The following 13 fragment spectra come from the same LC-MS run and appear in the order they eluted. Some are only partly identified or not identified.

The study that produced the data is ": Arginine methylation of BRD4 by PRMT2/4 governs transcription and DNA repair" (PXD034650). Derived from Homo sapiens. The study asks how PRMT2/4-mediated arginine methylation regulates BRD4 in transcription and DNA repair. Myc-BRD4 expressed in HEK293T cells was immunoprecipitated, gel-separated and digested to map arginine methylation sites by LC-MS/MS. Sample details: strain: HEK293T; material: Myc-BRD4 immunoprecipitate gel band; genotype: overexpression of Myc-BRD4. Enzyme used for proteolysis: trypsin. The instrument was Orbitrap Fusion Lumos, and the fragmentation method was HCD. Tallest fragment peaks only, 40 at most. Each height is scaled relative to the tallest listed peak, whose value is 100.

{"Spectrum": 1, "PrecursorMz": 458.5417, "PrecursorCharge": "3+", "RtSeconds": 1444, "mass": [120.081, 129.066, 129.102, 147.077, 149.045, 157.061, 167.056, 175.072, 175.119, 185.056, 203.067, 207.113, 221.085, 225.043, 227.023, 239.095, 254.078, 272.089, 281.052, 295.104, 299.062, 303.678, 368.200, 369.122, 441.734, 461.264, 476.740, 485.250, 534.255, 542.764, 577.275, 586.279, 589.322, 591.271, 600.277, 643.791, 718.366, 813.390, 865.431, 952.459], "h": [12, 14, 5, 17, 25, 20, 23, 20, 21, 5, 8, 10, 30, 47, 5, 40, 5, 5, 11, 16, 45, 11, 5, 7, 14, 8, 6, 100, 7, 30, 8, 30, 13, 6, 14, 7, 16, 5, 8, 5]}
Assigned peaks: {"120.081": "F immonium", "175.072": "a2", "175.119": "y1", "185.056": "b2-18", "203.067": "b2", "272.089": "b3-18", "303.678": "y4^2", "368.200": "y5^2", "441.734": "y6^2", "461.264": "y3-17", "476.740": "y7-17^2", "485.250": "y7^2", "534.255": "y8-17^2", "542.764": "y8^2", "577.275": "y9-18^2", "586.279": "y9^2", "589.322": "y4-17", "643.791": "y10^2", "718.366": "y5-17", "865.431": "y6-17", "952.459": "y7-17"}
Potential peptides:
1) SS[Formyl]SDSFEQFRR [35%]
2) [Formyl]-SSSDSFEQFRR [25%]
3) SSS[Formyl]DSFEQFRR [25%]
Species: Homo sapiens; Observed mass: 1372.603 Da

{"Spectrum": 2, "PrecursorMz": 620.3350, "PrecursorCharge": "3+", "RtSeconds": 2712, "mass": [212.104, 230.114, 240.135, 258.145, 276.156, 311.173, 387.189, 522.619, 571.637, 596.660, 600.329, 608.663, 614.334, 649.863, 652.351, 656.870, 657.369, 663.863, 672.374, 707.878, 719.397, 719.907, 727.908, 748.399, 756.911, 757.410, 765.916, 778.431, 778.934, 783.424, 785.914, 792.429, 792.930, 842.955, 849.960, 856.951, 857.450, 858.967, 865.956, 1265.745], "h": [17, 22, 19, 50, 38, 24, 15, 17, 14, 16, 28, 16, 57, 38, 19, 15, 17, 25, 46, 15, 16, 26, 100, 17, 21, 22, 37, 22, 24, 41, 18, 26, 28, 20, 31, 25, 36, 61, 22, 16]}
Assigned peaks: {"212.104": "b3-18", "230.114": "b3", "258.145": "y2-18", "276.156": "y2", "311.173": "b4-18", "596.660": "y16^3", "614.334": "parent-18^3", "652.351": "y11^2", "756.911": "y13-18^2", "757.410": "y13-18^2 13C", "765.916": "y13^2", "783.424": "b15-18^2", "792.429": "b15^2", "792.930": "b15^2 13C", "849.960": "y15-18^2", "856.951": "b16^2", "857.450": "b16^2 13C", "858.967": "y15^2"}
Potential peptides:
1) AASVVQPQPLVVVKEEK, carrying a calcium ion in place of two protons (+37.947 Da) at an undetermined site [40%]
Observed mass: 1857.983 Da

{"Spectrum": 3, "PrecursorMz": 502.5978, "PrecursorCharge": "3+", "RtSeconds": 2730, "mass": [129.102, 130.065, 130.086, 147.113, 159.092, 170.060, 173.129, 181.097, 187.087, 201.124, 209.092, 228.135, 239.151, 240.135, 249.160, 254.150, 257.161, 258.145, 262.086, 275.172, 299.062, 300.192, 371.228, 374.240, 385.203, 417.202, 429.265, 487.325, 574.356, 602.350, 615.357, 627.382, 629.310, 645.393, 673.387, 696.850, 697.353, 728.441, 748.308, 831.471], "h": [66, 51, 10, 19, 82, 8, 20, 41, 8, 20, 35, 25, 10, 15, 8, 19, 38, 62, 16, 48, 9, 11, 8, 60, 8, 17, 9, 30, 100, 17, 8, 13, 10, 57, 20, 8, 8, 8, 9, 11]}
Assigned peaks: {"129.102": "y1-18", "130.086": "y1-17", "147.113": "y1", "159.092": "W immonium", "173.129": "internal SL-28", "201.124": "internal SL", "228.135": "internal VQ", "257.161": "y2-18", "258.145": "y2-17", "262.086": "internal NM[Oxidation]", "275.172": "y2", "300.192": "internal SLV", "371.228": "internal ASLV", "374.240": "y3", "487.325": "y4", "574.356": "y5", "627.382": "y6-18", "645.393": "y6", "696.850": "y12^2", "697.353": "y12^2 13C", "831.471": "y7"}
Potential peptides:
1) IKNM[Oxidation]GS[Formyl]WASLVQK [40%]
2) [Formyl]-IKNM[Oxidation]GSWASLVQK [20%]
3) IK[Formyl]NM[Oxidation]GSWASLVQK [20%]
4) IKNM[Oxidation]GSWAS[Formyl]LVQK [10%]
Species: Homo sapiens; Observed mass: 1504.772 Da

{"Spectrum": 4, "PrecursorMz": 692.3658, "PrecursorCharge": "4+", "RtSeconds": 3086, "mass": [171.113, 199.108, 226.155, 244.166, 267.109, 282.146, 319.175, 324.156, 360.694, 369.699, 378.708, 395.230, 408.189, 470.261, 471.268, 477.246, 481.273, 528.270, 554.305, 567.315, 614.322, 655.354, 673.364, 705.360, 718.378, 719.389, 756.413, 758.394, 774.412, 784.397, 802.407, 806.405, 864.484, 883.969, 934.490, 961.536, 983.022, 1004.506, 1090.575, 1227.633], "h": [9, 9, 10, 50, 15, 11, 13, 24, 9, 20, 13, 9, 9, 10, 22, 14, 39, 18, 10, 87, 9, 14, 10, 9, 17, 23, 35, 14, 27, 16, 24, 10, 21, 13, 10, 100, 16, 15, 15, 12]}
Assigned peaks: no assignments
Potential peptides: none found
Observed mass: 2765.434 Da

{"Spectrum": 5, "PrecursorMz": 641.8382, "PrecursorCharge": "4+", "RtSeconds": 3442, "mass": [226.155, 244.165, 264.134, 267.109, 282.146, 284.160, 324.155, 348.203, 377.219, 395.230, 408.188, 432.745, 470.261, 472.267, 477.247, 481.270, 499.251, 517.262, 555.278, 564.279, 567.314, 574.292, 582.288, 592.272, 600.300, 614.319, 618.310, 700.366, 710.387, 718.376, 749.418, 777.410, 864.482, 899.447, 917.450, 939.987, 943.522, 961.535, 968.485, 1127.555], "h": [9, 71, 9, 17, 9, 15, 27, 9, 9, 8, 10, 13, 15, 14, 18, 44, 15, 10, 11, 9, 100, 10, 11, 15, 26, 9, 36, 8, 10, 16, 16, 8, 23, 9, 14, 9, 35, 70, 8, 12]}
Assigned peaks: {"226.155": "y2-18", "244.165": "y2", "264.134": "internal PPS-18", "267.109": "internal HE", "282.146": "internal PPS", "284.160": "y5^2", "324.155": "internal EPP", "348.203": "internal PIH", "395.230": "internal PPSL", "432.745": "y8^2", "470.261": "y4", "472.267": "y9-18^2", "477.247": "internal PIHE", "481.270": "y9^2", "499.251": "b5-18", "517.262": "b5", "555.278": "b11-18^2", "564.279": "b11^2", "567.314": "y5", "600.300": "b6-18", "614.319": "y11^2", "618.310": "b6", "710.387": "y13-18^2", "749.418": "y7-18", "864.482": "y8", "899.447": "b17^2", "917.450": "b9", "943.522": "y9-18", "961.535": "y9", "1127.555": "b11"}
Potential peptides:
1) KADTTTPTTID[Dehydrated]PIHEPPSLPPEPK [15%]
2) KADTTTPT[Dehydrated]TIDPIHEPPSLPPEPK [5%]
3) KADTTTPTT[Dehydrated]IDPIHEPPSLPPEPK [5%]
4) KADTTT[Dehydrated]PTTIDPIHEPPSLPPEPK [5%]
Observed mass: 2563.324 Da

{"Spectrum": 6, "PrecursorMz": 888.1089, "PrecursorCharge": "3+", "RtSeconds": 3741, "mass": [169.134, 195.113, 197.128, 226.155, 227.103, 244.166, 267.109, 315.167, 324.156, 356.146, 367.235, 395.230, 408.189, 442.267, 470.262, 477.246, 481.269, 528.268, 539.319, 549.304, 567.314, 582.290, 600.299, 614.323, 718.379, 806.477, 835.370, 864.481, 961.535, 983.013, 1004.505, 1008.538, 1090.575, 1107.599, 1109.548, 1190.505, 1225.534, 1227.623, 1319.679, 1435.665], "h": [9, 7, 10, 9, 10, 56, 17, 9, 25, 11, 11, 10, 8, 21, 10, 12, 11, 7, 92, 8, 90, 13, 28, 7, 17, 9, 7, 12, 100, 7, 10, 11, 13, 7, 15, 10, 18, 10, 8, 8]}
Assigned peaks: {"195.113": "internal PP", "226.155": "y2-18", "227.103": "internal EP", "244.166": "y2", "267.109": "internal HE", "315.167": "b3", "324.156": "internal EPP", "395.230": "internal PPSL", "470.262": "y4", "477.246": "internal PIHE", "481.269": "y9^2", "528.268": "internal PTTID", "549.304": "y5-18", "567.314": "y5", "600.299": "b6-98", "614.323": "y11^2", "864.481": "y8", "961.535": "y9", "983.013": "y18^2", "1090.575": "y10", "1225.534": "b11", "1227.623": "y11", "1435.665": "b13"}
Potential peptides:
1) KADTTT[Phospho]PTTIDPIHEPPSLPPEPK [55%]
2) KADT[Phospho]TTPTTIDPIHEPPSLPPEPK [15%]
3) KADTT[Phospho]TPTTIDPIHEPPSLPPEPK [15%]
Species: Homo sapiens; Observed mass: 2661.305 Da

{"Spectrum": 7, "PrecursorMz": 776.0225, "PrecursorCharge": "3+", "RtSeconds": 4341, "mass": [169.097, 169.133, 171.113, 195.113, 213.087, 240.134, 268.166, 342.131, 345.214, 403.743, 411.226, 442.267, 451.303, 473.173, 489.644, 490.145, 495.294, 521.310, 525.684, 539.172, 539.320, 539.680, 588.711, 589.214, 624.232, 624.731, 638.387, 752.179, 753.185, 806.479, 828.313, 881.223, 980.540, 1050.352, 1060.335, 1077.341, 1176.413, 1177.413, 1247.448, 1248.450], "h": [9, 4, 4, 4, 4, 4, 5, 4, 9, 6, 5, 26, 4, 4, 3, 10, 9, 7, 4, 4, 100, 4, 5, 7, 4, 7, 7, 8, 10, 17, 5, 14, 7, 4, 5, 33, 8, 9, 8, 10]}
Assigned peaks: {"169.097": "internal PA", "171.113": "internal VA", "195.113": "internal PP", "213.087": "internal PD", "268.166": "internal PAV", "342.131": "internal PDE", "345.214": "y3", "403.743": "y8^2", "442.267": "y4", "473.173": "b4", "521.310": "y5-18", "539.320": "y5", "638.387": "y6", "752.179": "b6", "806.479": "y8", "881.223": "b7", "980.540": "y10", "1077.341": "b9", "1176.413": "b10", "1177.413": "b10 13C", "1247.448": "b11", "1248.450": "b11 13C"}
Potential peptides:
1) MPDEPEEPVVAVSSPAVPPPTK with an iron(III) ion in place of three protons (+52.911 Da) (unlocalised) [90%]
Species: Homo sapiens; Observed mass: 2325.046 Da

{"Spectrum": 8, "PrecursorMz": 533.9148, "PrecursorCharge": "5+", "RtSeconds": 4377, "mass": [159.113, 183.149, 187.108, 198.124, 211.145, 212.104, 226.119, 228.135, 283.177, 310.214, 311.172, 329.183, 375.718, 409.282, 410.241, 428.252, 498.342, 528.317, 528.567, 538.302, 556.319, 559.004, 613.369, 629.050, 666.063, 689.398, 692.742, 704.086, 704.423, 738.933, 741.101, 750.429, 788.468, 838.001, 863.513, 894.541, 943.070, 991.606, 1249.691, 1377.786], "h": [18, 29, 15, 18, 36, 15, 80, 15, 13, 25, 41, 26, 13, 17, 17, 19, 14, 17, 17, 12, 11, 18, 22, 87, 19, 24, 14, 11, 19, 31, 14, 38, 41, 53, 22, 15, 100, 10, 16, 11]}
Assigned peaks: {"159.113": "internal SV-28", "183.149": "internal PL-28", "187.108": "internal SV", "198.124": "internal QP-28", "211.145": "internal PL", "212.104": "b3-18", "226.119": "internal QP", "228.135": "internal VQ", "310.214": "internal PLV", "311.172": "b4-18", "329.183": "b4", "375.718": "y6^2", "409.282": "internal PLVV", "410.241": "b5-18", "428.252": "b5", "498.342": "y4", "538.302": "b6-18", "559.004": "y14^3", "613.369": "y5", "629.050": "y16^3", "689.398": "y11^2", "704.086": "y18^3", "704.423": "y18^3 13C", "738.933": "y12^2", "750.429": "y6", "788.468": "y13^2", "838.001": "y14^2", "863.513": "y7", "894.541": "y15^2", "943.070": "y16^2", "991.606": "y8", "1249.691": "y10", "1377.786": "y11"}
Potential peptides:
1) AASVVQPQPLVVVKEEKIHS[Formyl]PIIR [90%]
Modified residues: formylation on S20; Error: +1.9 ppm; Explained intensity: 90%; Bonds covered: 15 of 23; Species: Homo sapiens; Observed mass: 2664.538 Da

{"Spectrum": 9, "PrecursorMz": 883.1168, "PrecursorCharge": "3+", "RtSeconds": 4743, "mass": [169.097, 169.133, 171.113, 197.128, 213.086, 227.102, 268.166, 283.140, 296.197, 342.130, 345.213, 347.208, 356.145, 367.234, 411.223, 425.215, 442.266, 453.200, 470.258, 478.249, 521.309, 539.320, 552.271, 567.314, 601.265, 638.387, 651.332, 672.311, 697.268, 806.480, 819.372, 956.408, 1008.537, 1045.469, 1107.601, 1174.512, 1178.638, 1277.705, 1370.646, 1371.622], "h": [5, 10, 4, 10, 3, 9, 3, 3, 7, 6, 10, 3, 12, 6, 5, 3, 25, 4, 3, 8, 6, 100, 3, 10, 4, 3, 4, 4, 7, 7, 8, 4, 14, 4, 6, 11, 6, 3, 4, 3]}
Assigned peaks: {"169.097": "internal PA", "169.133": "internal PV-28", "171.113": "internal VA", "197.128": "internal PV", "213.086": "internal PD", "227.102": "internal EP", "268.166": "internal PAV", "296.197": "internal PVV", "342.130": "internal PDE", "345.213": "y3", "347.208": "b3", "356.145": "internal EPE", "367.234": "internal PVVA", "442.266": "y4", "453.200": "internal PEEP", "478.249": "b4", "521.309": "y5-18", "539.320": "y5", "552.271": "internal PEEPV", "638.387": "y6", "651.332": "internal PEEPVV", "697.268": "internal PDEPEE", "806.480": "y8", "819.372": "b7", "1008.537": "y10", "1045.469": "b9", "1107.601": "y11", "1174.512": "b10", "1178.638": "y12", "1277.705": "y13"}
Potential peptides:
1) FAKMPDEPEEPVVAVSS[Formyl]PAVPPPTK [45%]
2) FAKMPDEPEEPVVAVS[Formyl]SPAVPPPTK [40%]
Species: Homo sapiens; Observed mass: 2646.329 Da

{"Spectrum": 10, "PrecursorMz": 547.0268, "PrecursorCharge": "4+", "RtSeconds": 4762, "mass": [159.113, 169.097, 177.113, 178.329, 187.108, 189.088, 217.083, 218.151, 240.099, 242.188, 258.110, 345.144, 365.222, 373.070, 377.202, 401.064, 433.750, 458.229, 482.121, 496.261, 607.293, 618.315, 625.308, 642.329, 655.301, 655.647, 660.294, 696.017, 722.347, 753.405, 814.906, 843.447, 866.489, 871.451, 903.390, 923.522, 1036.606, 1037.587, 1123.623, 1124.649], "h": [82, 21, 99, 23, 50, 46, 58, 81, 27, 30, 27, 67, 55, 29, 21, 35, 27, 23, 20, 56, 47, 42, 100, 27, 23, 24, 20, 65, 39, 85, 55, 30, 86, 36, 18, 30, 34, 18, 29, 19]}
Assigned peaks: {"159.113": "a2", "169.097": "b2-18", "187.108": "b2", "189.088": "internal SE-28", "217.083": "internal SE", "218.151": "y2", "240.099": "internal EQ-18", "242.188": "internal LK", "258.110": "internal EQ", "345.144": "internal SEQ", "365.222": "y3", "377.202": "y6^2", "433.750": "y7^2", "458.229": "internal SEQL", "496.261": "y4", "607.293": "y5-18", "625.308": "y5", "642.329": "y11^2", "696.017": "y17^3", "722.347": "y12^2", "753.405": "y6", "814.906": "y13^2", "866.489": "y7", "871.451": "y14^2", "1036.606": "y9", "1123.623": "y10"}
Potential peptides:
1) VSEQLK[Carbamidomethyl]C[Carbamidomethyl]C[Carbamidomethyl]SGILKEMFAK [85%]
Modified residues: carbamidomethylation on K6, carbamidomethylation on C7 and carbamidomethylation on C8; Error: +1.8 ppm; Explained intensity: 75%; Bonds covered: 14 of 17; Species: Homo sapiens; Observed mass: 2184.078 Da

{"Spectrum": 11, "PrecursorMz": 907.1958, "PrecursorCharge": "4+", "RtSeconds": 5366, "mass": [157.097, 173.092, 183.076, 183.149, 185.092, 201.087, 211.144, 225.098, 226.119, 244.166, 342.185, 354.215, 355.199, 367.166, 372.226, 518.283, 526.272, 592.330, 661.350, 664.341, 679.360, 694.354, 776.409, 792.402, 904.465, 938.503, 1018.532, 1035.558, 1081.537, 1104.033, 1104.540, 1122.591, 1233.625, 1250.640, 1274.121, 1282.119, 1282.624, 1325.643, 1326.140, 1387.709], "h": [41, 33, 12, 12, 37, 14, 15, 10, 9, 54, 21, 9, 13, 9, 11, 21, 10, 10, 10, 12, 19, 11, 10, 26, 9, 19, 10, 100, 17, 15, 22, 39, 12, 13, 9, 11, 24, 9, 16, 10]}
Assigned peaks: {"157.097": "internal PS-28", "173.092": "a2", "183.076": "b2-18", "183.149": "internal PL-28", "185.092": "internal PS", "201.087": "b2", "211.144": "internal PL", "225.098": "internal HS", "226.119": "internal PQ", "244.166": "y2", "342.185": "internal PLM", "354.215": "y3-18", "355.199": "y3-17", "367.166": "b4-18", "372.226": "y3", "518.283": "y9^2", "526.272": "internal PSPLM", "592.330": "internal PLMIH", "664.341": "internal PPQQNV", "679.360": "internal PLMIHS", "694.354": "y12^2", "938.503": "y8", "1018.532": "y9-17", "1035.558": "y9", "1104.033": "y19^2", "1104.540": "y19^2 13C", "1122.591": "y10", "1233.625": "y11-17", "1250.640": "y11", "1282.119": "y22^2", "1282.624": "y22^2 13C", "1325.643": "y23^2", "1326.140": "y23^2 13C", "1387.709": "y12"}
Potential peptides:
1) EAPSPLMIHSPQMS[Formyl]QFQSLTHQSPPQQNVQPK [15%]
2) EAPSPLMIHSPQMSQFQS[Formyl]LTHQSPPQQNVQPK [15%]
3) EAPSPLMIHSPQMSQFQSLT[Formyl]HQSPPQQNVQPK [10%]
Observed mass: 3624.754 Da

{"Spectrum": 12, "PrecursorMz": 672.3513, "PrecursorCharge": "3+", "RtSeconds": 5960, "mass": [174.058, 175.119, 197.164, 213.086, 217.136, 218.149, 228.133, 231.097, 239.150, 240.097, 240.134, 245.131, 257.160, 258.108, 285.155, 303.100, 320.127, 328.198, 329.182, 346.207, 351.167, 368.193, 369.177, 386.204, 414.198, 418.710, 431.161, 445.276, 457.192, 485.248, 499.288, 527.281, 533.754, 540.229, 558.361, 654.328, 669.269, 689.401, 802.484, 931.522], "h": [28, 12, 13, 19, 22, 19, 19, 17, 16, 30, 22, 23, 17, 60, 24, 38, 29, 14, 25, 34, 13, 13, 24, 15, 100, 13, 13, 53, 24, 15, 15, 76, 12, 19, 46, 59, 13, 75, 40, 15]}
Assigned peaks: {"213.086": "internal TE-18", "217.136": "internal IM-28", "218.149": "y2", "228.133": "internal VQ", "231.097": "internal TE", "245.131": "internal IM", "257.160": "a2", "285.155": "b2", "328.198": "y3-18", "329.182": "y3-17", "346.207": "y3", "386.204": "a3", "414.198": "b3", "445.276": "y4", "457.192": "internal PTEE", "499.288": "a4", "527.281": "b4", "558.361": "y5", "689.401": "y6", "802.484": "y7", "931.522": "y8"}
Potential peptides:
1) [Carbamidomethyl]-INELPTEETEIMIVQAK [65%]
2) INE[Carbamidomethyl]LPTEETEIMIVQAK [5%]
Observed mass: 2014.032 Da

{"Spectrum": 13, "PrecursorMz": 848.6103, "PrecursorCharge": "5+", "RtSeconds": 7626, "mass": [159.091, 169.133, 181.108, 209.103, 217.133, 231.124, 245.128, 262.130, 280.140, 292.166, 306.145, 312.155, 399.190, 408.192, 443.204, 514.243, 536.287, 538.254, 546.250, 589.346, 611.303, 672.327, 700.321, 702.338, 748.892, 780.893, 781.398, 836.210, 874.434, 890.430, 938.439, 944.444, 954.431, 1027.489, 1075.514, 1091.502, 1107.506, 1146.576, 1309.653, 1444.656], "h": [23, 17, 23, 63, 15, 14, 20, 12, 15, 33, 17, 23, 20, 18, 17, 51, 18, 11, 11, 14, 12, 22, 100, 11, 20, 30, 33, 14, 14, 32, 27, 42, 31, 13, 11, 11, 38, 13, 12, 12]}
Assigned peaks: {"159.091": "W immonium", "181.108": "a2", "209.103": "b2", "217.133": "internal PF-28", "245.128": "internal PF", "262.130": "b3-18", "280.140": "b3", "292.166": "internal YK", "306.145": "internal AAY", "312.155": "internal PVD", "399.190": "b7^2", "408.192": "internal PFY", "443.204": "b4", "514.243": "b5", "536.287": "internal PFYK", "538.254": "y9^2", "611.303": "internal PVDVEA", "672.327": "a6", "700.321": "b6", "874.434": "y8-64", "938.439": "y8", "944.444": "b8", "1107.506": "b9"}
Potential peptides:
1) HAAYAWPFYKPVDVEALGLHDYC[Trioxidation]DIIKHPMDM[Oxidation]STIK [20%]
2) HAAYAWPFYKPVDVEALGLHDYC[Trioxidation]DIIKHPM[Oxidation]DMSTIK [15%]
Observed mass: 4238.015 Da